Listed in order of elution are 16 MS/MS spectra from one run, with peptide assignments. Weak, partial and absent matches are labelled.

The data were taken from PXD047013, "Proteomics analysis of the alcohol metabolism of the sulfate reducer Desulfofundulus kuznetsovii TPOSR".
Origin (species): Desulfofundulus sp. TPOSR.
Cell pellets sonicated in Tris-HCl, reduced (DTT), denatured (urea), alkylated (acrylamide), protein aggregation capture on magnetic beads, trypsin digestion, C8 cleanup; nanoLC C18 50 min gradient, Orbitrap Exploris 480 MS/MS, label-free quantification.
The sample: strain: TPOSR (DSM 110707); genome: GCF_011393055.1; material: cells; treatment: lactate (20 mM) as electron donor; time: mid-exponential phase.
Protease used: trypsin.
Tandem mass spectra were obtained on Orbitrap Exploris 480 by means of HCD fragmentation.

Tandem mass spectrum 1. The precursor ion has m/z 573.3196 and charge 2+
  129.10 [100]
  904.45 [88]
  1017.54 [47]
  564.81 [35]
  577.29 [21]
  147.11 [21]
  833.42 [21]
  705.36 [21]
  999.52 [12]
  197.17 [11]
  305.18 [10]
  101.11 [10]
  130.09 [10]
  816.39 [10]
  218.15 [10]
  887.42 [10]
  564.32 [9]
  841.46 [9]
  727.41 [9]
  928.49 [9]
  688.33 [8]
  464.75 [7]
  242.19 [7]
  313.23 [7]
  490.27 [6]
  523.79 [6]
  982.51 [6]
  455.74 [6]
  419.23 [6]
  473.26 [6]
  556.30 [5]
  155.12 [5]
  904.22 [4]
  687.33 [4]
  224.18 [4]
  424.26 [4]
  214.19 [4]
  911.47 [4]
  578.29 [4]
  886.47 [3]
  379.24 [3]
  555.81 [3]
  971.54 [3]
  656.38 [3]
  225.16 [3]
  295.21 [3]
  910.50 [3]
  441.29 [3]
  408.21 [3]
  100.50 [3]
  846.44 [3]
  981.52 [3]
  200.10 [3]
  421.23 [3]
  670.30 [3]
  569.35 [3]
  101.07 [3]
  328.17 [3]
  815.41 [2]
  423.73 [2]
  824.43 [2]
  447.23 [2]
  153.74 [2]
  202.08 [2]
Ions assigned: y(1) +K at 147.11; y(2) +A at 218.15; y(3) +S at 305.18; y(4) +N at 419.23; y(5) +A at 490.27; y(6) +S at 577.29; y(7) +Q at 705.36; y(8) +Q at 833.42; y(9) +A at 904.45; y(10) +L at 1017.54; b(2) +KL at 242.19; b(3) +A at 313.23; b(4) +Q at 441.29; b(5) +Q at 569.35; b(6) +S at 656.38; b(7) +A at 727.41; b(8) +N at 841.46; b(8)^2+ at 421.23; b(9) +S at 928.49; b(9)^2+ at 464.75; b(10) +A at 999.52; y(1)-H2O at 129.10; y(1)-NH3 at 130.09; y(7)-NH3 at 688.33; y(8)-H2O at 815.41; y(8)-NH3 at 816.39; y(8)-H2O^2+ at 408.21; y(9)-NH3 at 887.42; b(2)-H2O at 224.18; b(2)-NH3 at 225.16; b(3)-H2O at 295.21; b(4)-NH3 at 424.26; b(8)-NH3 at 824.43; b(9)-H2O at 910.50; b(9)-NH3 at 911.47; b(9)-H2O^2+ at 455.74; b(10)-H2O at 981.52; b(10)-NH3 at 982.51; a(1) at 101.11; a(2) at 214.19; a(10) at 971.54; prec-H2O^2+ at 564.32; prec-NH3^2+ at 564.81; internal AQ at 200.10; internal NS at 202.08; Imm-Q at 101.07
Candidates, best first:
1) KLAQQSANSAK [99%]
Modified residues: none | Chemical formula: C47H84N16O17 | Calculated mass: 1144.6200 Da | Precursor mass error: +4.0 ppm | Bonds covered: 10 of 10 | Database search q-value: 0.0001

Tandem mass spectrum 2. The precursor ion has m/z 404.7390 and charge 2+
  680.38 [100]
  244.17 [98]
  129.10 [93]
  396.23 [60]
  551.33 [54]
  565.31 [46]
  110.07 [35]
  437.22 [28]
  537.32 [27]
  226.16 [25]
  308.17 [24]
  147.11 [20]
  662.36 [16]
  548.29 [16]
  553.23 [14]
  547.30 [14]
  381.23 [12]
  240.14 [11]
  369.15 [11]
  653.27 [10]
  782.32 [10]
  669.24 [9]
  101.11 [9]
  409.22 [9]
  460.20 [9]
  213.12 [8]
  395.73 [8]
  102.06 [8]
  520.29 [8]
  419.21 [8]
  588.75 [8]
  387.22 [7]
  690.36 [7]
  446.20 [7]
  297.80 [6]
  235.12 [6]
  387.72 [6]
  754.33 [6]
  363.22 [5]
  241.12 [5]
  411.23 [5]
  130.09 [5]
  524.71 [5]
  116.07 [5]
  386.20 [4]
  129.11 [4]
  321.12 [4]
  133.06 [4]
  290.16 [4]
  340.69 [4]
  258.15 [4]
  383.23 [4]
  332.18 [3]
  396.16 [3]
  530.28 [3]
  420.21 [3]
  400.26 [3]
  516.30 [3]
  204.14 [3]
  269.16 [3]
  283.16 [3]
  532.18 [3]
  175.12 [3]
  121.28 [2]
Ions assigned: y(1) +K at 147.11; y(2) +P at 244.17; y(3) +H at 381.23; y(5) +GI at 551.33; y(6) +E at 680.38; y(6)^2+ at 340.69; b(2) +KE at 258.15; b(5) +GIH at 565.31; b(5)^2+ at 283.16; b(6) +P at 662.36; y(1)-H2O at 129.10; y(1)-NH3 at 130.09; y(2)-H2O at 226.16; y(3)-H2O at 363.22; b(2)-H2O at 240.14; b(2)-NH3 at 241.12; b(4)-NH3 at 411.23; b(5)-H2O at 547.30; b(5)-NH3 at 548.29; a(1) at 101.11; a(5) at 537.32; prec-H2O^2+ at 395.73; prec-NH3^2+ at 396.23; internal HP at 235.12; internal GIH at 308.17; internal EGIH at 437.22; Imm-E at 102.06; Imm-H at 110.07
Candidates, best first:
1) KEGIHPK [99%]
Modified residues: none | Chemical formula: C36H61N11O10 | Calculated mass: 807.4603 Da | Precursor mass error: +3.9 ppm | Bonds covered: 5 of 6 | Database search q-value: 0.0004

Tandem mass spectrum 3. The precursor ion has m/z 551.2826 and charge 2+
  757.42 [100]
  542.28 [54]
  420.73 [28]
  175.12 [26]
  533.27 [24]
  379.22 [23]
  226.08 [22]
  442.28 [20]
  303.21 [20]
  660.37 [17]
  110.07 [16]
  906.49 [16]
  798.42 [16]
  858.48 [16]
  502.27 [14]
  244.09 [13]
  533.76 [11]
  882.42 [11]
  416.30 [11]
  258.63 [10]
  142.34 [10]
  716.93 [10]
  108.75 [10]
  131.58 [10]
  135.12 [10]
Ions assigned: y(1) +R at 175.12; y(2) +K at 303.21; y(3) +L at 416.30; y(5) +ED at 660.37; y(6) +P at 757.42; y(6)^2+ at 379.22; y(7) +T at 858.48; b(2) +EN at 244.09; y(7)-H2O^2+ at 420.73; b(2)-H2O at 226.08; prec-H2O^2+ at 542.28
Candidates, best first:
1) ENTPEDLKR [99%]
Modified residues: none | Chemical formula: C45H76N14O18 | Calculated mass: 1100.5462 Da | Precursor mass error: +4.0 ppm | Bonds covered: 6 of 8 | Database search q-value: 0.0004

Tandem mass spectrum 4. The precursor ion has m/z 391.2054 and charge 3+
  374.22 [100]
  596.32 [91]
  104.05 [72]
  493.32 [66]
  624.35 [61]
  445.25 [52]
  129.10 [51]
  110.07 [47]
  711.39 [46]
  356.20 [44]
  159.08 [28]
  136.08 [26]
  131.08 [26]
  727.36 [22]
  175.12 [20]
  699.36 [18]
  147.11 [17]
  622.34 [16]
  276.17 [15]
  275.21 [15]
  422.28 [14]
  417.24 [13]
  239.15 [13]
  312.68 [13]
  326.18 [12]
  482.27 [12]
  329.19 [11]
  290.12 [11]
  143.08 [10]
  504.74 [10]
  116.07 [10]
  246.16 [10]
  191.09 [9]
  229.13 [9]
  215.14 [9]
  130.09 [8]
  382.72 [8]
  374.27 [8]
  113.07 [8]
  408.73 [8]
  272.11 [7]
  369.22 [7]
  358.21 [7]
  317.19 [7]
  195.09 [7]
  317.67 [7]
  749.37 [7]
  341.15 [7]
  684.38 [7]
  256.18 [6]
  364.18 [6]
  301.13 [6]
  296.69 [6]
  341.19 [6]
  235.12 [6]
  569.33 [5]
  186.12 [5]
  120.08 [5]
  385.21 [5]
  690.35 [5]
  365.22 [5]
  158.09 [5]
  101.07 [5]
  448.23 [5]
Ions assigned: y(1) +R at 175.12; y(2) +A at 246.16; y(3) +A at 317.19; y(4) +G at 374.22; y(5) +A at 445.25; b(2) +VR at 256.18; b(4) +PE at 482.27; b(5) +N at 596.32; b(6) +M at 727.36; b(6)^2+ at 364.18; y(1)-NH3 at 158.09; y(2)-NH3 at 229.13; b(2)-NH3 at 239.15; a(6) at 699.36; internal PEN at 341.15; Imm-M at 104.05
Candidates, best first:
1) VRPENMAGAAR [99%]
Modified residues: none | Chemical formula: C47H82N18O15S | Calculated mass: 1170.5928 Da | Precursor mass error: +1.4 ppm | Bonds covered: 8 of 10 | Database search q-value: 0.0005

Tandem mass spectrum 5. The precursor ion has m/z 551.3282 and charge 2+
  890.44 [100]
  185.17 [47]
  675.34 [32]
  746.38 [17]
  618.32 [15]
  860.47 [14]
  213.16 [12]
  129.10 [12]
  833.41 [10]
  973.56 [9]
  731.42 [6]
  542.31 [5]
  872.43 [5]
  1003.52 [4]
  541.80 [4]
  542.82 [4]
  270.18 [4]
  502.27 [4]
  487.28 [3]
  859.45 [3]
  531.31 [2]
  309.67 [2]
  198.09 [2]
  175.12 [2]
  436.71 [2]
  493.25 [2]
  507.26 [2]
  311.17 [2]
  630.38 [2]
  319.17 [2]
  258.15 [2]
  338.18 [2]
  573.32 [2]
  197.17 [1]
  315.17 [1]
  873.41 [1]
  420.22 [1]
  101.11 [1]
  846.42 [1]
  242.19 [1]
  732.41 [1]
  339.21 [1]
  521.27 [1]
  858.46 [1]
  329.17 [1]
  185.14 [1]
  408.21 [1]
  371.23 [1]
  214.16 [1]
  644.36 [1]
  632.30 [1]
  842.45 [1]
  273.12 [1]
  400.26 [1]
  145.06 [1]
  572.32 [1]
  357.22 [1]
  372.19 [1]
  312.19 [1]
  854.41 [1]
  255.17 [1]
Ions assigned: y(3) +RPK at 400.26; y(4) +M at 531.31; y(5) +V at 630.38; y(6) +T at 731.42; y(7) +E at 860.47; y(8) +L at 973.56; y(8)^2+ at 487.28; b(2) +KL at 242.19; b(3) +E at 371.23; y(1)-H2O at 129.10; y(6)-H2O^2+ at 357.22; y(7)-H2O at 842.45; a(1) at 101.11; prec-NH3^2+ at 542.82
Candidates, best first:
1) KLETVMRPK [90%]
Modified residues: none | Chemical formula: C48H88N14O13S | Calculated mass: 1100.6376 Da | Precursor mass error: +3.9 ppm | Bonds covered: 6 of 8 | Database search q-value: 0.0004
Likely co-fragmented peptide: VIGSAGPTTSGR, charge 2, m/z 551.80; its peaks: y(1) at 175.12; b(2) at 213.16; b(3) at 270.18; y(3) at 319.17; y(4) at 420.22; y(5) at 521.27; y(6) at 618.32; y(7) at 675.34; y(8) at 746.38; y(9) at 833.41; y(10) at 890.44; y(11) at 1003.52

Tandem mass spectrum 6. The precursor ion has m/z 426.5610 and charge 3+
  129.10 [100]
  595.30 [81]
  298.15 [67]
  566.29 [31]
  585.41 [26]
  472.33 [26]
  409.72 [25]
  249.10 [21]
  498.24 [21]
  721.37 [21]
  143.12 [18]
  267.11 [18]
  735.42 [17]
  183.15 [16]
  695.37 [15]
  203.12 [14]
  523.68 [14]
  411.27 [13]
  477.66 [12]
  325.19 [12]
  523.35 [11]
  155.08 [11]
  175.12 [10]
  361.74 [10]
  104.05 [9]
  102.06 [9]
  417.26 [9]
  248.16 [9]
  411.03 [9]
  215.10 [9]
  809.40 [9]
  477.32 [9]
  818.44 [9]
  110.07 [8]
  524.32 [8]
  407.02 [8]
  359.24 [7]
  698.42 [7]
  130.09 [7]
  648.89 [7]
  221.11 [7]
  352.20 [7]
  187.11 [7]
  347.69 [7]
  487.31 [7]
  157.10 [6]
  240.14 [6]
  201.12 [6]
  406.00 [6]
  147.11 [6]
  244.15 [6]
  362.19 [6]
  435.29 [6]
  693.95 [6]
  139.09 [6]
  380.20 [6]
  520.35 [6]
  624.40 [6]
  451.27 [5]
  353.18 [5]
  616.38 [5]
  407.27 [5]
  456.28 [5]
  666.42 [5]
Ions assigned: y(1) +R at 175.12; y(4) +GHE at 498.24; y(5) +P at 595.30; y(5)^2+ at 298.15; y(6)^2+ +V at 347.69; y(7) +D at 809.40; b(4)-H2O at 352.20; b(4)-NH3 at 353.18; b(5)-H2O at 451.27; b(6)-H2O at 566.29; Imm-E at 102.06; Imm-H at 110.07
Candidates, best first:
1) QAGIVDVPGHER [90%]
Modified residues: none | Chemical formula: C54H88N18O18 | Calculated mass: 1276.6524 Da | Precursor mass error: +6.9 ppm | Bonds covered: 5 of 11 | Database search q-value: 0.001

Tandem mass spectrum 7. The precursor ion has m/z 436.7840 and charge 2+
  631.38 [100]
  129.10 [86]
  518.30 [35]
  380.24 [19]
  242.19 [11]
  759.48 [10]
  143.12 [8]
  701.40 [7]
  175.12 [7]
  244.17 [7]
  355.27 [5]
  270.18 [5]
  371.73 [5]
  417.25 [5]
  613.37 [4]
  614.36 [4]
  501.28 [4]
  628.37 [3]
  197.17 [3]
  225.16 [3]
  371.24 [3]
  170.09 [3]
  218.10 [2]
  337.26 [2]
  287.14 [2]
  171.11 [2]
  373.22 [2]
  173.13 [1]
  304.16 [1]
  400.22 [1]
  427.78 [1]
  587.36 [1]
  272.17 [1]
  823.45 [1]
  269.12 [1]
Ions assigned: y(1) +R at 175.12; y(2) +E at 304.16; y(3) +I at 417.25; y(4) +T at 518.30; y(5) +L at 631.38; y(6) +K at 759.48; y(6)^2+ at 380.24; b(2) +LK at 242.19; b(3) +L at 355.27; y(2)-NH3 at 287.14; y(3)-NH3 at 400.22; y(5)-H2O at 613.37; y(6)-H2O^2+ at 371.24; y(6)-NH3^2+ at 371.73; b(2)-NH3 at 225.16; b(3)-H2O at 337.26; prec-H2O^2+ at 427.78
Candidates, best first:
1) LKLTIER [99%]
Modified residues: none | Chemical formula: C39H73N11O11 | Calculated mass: 871.5491 Da | Precursor mass error: +5.0 ppm | Bonds covered: 6 of 6 | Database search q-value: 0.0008

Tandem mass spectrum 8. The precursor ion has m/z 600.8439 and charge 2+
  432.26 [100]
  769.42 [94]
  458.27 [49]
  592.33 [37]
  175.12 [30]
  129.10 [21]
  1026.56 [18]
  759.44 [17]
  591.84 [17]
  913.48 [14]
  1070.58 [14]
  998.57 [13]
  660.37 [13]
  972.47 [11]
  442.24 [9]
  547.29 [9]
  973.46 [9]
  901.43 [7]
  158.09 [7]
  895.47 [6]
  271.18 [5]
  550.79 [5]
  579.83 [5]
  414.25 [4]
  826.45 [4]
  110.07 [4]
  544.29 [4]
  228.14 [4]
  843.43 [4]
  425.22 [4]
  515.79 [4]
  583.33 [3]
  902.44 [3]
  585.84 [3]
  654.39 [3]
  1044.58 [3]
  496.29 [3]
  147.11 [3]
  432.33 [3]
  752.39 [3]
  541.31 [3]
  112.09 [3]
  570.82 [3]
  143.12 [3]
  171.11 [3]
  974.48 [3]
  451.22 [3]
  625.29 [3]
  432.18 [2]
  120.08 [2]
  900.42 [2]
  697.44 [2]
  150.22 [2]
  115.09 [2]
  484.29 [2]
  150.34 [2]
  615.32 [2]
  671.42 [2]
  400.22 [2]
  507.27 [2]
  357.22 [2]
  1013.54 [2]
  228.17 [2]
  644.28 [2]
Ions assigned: y(1) +R at 175.12; y(4) +GSL at 432.26; y(5) +D at 547.29; y(6) +I at 660.37; y(7) +V at 759.44; y(8)^2+ +R at 458.27; y(9)^2+ +D at 515.79; y(10)^2+ +G at 544.29; b(2) +IG at 171.11; b(4) +DR at 442.24; b(5) +V at 541.31; b(6) +I at 654.39; b(7) +D at 769.42; b(8) +G at 826.45; b(9) +S at 913.48; b(10) +L at 1026.56; y(1)-NH3 at 158.09; y(2)-NH3 at 271.18; y(4)-H2O at 414.25; y(9)-NH3 at 1013.54; y(9)-NH3^2+ at 507.27; y(10)-NH3 at 1070.58; b(4)-NH3 at 425.22; b(7)-NH3 at 752.39; b(9)-H2O at 895.47; a(2) at 143.12; prec-H2O^2+ at 591.84; prec-NH3^2+ at 592.33; internal DRVI at 484.29; Imm-R-NH3 at 112.09
Candidates, best first:
1) IGDRVIDGSLR [99%]
Modified residues: none | Chemical formula: C50H89N17O17 | Calculated mass: 1199.6622 Da | Precursor mass error: +9.2 ppm | Bonds covered: 10 of 10 | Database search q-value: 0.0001

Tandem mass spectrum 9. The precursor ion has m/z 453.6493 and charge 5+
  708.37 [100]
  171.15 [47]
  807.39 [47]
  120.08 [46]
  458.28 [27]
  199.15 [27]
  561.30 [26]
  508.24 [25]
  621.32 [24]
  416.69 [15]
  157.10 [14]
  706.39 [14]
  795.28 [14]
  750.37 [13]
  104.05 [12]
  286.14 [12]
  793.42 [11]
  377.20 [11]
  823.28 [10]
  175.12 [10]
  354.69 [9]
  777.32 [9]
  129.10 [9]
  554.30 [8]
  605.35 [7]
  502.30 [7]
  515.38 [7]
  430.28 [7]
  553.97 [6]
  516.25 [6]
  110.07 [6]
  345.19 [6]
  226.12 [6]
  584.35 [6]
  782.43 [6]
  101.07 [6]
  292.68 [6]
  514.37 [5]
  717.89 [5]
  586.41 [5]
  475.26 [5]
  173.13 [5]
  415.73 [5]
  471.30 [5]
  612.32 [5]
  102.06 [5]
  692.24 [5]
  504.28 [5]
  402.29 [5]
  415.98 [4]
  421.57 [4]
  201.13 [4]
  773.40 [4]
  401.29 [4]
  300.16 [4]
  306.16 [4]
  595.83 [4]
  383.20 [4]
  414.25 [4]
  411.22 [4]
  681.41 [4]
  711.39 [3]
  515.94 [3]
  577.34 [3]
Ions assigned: y(4) at 475.26; y(5) +H at 612.32; y(6) +V at 711.39; y(7) +A at 782.43; y(11)^2+ at 595.83; y(13)^2+ +MI at 717.89; y(15)^3+ +PQ at 553.97; b(3) +RST at 345.19; b(4) +I at 458.28; b(5) +F at 605.35; b(7)^2+ +PQ at 415.73; y(1)-H2O at 129.10; y(7)-NH3^2+ at 383.20; y(14)-NH3^2+ at 773.40; a(4) at 430.28; a(5) at 577.34; Imm-Q at 101.07; Imm-M at 104.05; Imm-H at 110.07; Imm-F at 120.08; y(15)^3+ M+1 at 554.30
Candidates, best first:
1) RSTIFPQMIGHTLAVHDGRK [45%]
2) RSTIFPQMIGHTIAVHDGRK [45%]
Likely co-fragmented peptide: VGELMAMR, charge 2, m/z 453.73; its peaks: b(2) at 157.10; y(1) at 175.12; b(3) at 286.14; y(2) at 306.16; y(3) at 377.20; y(4) at 508.24; y(5) at 621.32; y(6) at 750.37; y(7) at 807.39

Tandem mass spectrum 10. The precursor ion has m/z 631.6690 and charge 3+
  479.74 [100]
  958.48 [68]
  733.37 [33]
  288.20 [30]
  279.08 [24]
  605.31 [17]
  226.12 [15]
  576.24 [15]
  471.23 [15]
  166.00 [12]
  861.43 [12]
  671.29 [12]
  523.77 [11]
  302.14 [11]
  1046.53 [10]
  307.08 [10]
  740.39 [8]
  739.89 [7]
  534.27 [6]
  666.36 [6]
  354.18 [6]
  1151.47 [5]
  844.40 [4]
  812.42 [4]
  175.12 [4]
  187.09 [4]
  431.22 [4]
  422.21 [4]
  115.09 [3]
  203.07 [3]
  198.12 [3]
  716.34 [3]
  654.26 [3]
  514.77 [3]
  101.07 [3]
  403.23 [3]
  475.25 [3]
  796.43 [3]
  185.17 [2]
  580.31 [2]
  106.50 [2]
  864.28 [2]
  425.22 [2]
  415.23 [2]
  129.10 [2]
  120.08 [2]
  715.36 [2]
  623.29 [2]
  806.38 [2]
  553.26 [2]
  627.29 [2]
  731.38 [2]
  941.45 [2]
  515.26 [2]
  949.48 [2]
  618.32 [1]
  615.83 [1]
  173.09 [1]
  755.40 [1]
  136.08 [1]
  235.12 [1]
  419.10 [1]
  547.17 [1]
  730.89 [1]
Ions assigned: y(1) +R at 175.12; y(7) at 755.40; y(8) +G at 812.42; y(9) +H at 949.48; y(9)^2+ at 475.25; y(10) +P at 1046.53; y(10)^2+ at 523.77; y(11)^2+ +L at 580.31; y(12)^2+ +A at 615.83; y(13)^2+ +T at 666.36; y(14)^2+ +F at 739.89; y(15)^2+ +I at 796.43; b(2) +SD at 203.07; b(3) +V at 302.14; y(10)-NH3^2+ at 515.26; y(14)-H2O^2+ at 730.89; y(14)-NH3^2+ at 731.38; Imm-F at 120.08; y(14)^2+ M+1 at 740.39
Candidates, best first:
1) SDVIFTALPHGHAMAVAR [90%]
Modified residues: none | Chemical formula: C84H133N25O23S | Calculated mass: 1891.9727 Da | Precursor mass error: +6.6 ppm | Bonds covered: 11 of 17 | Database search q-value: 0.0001

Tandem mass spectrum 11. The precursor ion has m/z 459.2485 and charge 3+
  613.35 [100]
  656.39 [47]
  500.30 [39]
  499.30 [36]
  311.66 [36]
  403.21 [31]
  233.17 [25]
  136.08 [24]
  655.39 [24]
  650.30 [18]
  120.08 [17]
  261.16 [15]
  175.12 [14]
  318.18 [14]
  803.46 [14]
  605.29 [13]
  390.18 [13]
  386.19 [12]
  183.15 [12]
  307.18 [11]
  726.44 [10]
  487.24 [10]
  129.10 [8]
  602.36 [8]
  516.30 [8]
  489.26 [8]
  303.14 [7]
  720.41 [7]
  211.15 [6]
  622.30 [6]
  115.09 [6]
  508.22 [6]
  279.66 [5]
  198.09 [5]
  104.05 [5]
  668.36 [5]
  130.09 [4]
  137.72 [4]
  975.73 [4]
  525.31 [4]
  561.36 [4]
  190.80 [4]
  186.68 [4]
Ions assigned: y(1) +R at 175.12; y(3) +PM at 403.21; y(4) +L at 516.30; y(5) +P at 613.35; y(5)^2+ at 307.18; y(6) +L at 726.44; b(3) +M(+15.99)KN at 390.18; b(4) +P at 487.24; b(5) +Y at 650.30; y(3)-NH3 at 386.19; a(5) at 622.30; Imm-M at 104.05; Imm-Y at 136.08
Candidates, best first:
1) M(+15.99)KNPYLPLPMR [99%]
Modified residues: oxidation on M1 | Chemical formula: C62H102N16O15S2 | Calculated mass: 1374.7152 Da | Precursor mass error: +6.1 ppm | Bonds covered: 7 of 10 | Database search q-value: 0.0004

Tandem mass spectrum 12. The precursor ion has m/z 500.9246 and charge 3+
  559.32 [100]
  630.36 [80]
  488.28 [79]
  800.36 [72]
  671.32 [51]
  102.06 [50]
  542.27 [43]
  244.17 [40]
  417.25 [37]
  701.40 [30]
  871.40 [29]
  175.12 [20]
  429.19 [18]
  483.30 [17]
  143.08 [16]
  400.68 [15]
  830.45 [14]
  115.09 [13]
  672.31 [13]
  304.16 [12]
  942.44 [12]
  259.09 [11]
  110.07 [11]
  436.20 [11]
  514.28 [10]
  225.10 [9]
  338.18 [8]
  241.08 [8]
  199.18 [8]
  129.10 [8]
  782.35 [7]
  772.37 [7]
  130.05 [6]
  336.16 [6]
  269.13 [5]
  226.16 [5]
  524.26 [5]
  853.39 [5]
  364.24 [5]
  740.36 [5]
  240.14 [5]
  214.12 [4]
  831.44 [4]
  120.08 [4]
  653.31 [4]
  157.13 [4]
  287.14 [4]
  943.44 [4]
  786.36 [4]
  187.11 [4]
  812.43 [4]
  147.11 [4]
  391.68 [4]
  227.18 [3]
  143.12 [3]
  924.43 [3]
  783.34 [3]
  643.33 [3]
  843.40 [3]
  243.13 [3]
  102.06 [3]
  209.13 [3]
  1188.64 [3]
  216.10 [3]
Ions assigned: y(1) +R at 175.12; y(5) at 630.36; y(6) +A at 701.40; y(7) +E at 830.45; b(6) at 671.32; b(7) +E at 800.36; b(8) +A at 871.40; y(7)-H2O at 812.43; b(6)-H2O at 653.31; b(7)-H2O at 782.35; b(8)-H2O at 853.39; Imm-E at 102.06
Candidates, best first:
1) (-17.03)-QLAM(+15.99)EVEALREGR [40%]

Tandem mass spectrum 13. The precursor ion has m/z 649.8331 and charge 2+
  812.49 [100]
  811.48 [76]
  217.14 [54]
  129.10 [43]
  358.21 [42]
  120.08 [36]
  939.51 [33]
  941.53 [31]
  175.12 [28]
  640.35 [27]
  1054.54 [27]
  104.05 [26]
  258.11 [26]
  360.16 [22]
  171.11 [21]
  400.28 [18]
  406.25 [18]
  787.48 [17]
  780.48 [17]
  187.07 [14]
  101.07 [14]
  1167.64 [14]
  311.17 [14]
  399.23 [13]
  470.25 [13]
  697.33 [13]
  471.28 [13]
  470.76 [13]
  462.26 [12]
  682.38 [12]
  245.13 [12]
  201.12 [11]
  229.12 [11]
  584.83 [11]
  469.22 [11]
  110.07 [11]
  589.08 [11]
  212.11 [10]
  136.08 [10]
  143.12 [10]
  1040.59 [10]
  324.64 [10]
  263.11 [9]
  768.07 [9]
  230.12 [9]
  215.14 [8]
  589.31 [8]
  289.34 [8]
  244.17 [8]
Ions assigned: y(3) +PNK at 358.21; y(8) at 939.51; y(8)^2+ at 470.25; y(9) +D at 1054.54; y(10) +L at 1167.64; b(2) +ML at 245.13; b(3) +D at 360.16; y(1)-H2O at 129.10; y(5)-NH3 at 640.35; a(2) at 217.14; Imm-M at 104.05
Candidates, best first:
1) MLDPANWLPNK [90%]
Modified residues: none | Chemical formula: C59H91N15O16S | Calculated mass: 1297.6489 Da | Precursor mass error: +2.1 ppm | Bonds covered: 4 of 10 | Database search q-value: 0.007

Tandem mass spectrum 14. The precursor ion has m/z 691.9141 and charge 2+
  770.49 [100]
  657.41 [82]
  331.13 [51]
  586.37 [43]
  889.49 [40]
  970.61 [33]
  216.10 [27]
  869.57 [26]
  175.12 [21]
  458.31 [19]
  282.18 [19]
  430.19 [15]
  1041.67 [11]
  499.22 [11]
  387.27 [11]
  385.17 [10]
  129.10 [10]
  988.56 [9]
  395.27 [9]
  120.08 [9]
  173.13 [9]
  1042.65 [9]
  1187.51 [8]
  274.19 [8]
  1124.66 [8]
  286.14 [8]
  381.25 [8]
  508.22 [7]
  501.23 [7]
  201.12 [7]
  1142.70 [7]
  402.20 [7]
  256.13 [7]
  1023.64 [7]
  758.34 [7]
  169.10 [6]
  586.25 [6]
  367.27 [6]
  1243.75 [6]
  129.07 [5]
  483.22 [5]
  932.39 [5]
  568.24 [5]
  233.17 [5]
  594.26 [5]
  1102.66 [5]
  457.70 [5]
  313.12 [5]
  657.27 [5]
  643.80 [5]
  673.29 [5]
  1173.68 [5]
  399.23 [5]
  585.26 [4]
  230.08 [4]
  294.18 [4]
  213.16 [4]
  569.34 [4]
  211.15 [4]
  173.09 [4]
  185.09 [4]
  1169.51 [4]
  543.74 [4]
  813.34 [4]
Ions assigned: y(1) +R at 175.12; y(8) at 889.49; y(9) +V at 988.56; b(2) +LP at 211.15; b(3) +A at 282.18; b(4) +I at 395.27; a(4) at 367.27
Candidates, best first:
1) LPAIVPAVLYNGR [90%]
Modified residues: none | Chemical formula: C65H107N17O16 | Calculated mass: 1381.8082 Da | Precursor mass error: +4.0 ppm | Bonds covered: 5 of 12 | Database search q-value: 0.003
Likely co-fragmented peptide: TNDVAGDGTTTATVLAQAIVR, charge 3, m/z 692.03; its peaks: b(2) at 216.10; y(2) at 274.19; b(3) at 331.13; y(3) at 387.27; b(4) at 430.19; y(4) at 458.31; b(5) at 501.23; y(5) at 586.37; y(6) at 657.41; b(7) at 673.29; y(7) at 770.49; y(8) at 869.57; y(9) at 970.61; y(11) at 1142.70

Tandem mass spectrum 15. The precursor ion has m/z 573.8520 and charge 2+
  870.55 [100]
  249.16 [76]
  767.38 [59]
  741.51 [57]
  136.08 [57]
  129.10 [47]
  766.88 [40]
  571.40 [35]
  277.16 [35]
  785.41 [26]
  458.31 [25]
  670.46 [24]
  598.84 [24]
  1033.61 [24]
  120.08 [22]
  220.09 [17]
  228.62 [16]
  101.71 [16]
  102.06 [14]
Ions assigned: y(4) at 458.31; y(5) +L at 571.40; y(6) +V at 670.46; y(7) +A at 741.51; y(8) +E at 870.55; y(9) +Y at 1033.61; b(2) +IY at 277.16; a(2) at 249.16; Imm-E at 102.06; Imm-Y at 136.08
Candidates, best first:
1) IYEAVLAVLR [99%]
Modified residues: none | Chemical formula: C54H91N13O14 | Calculated mass: 1145.6808 Da | Precursor mass error: +7.5 ppm | Bonds covered: 6 of 9 | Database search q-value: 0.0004

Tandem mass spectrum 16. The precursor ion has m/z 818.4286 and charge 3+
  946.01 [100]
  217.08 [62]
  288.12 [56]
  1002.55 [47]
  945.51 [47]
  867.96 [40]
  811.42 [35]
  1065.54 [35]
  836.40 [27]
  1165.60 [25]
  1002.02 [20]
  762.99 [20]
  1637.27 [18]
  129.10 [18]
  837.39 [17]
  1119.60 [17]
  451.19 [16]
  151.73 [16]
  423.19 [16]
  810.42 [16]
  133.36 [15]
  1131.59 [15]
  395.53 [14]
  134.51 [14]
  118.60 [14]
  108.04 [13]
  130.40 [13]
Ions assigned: y(7) at 836.40; y(9) +TK at 1065.54; b(2) +SE at 217.08; b(3) +A at 288.12; b(4) +Y at 451.19; b(18)^2+ at 945.51; a(4) at 423.19; b(18)^2+ M+1 at 946.01
Candidates, best first:
1) SEAYIGVLIDDLVTKGTNEPYR [90%]
Modified residues: none | Chemical formula: C109H173N27O37 | Calculated mass: 2452.2486 Da | Precursor mass error: +6.3 ppm | Bonds covered: 6 of 21 | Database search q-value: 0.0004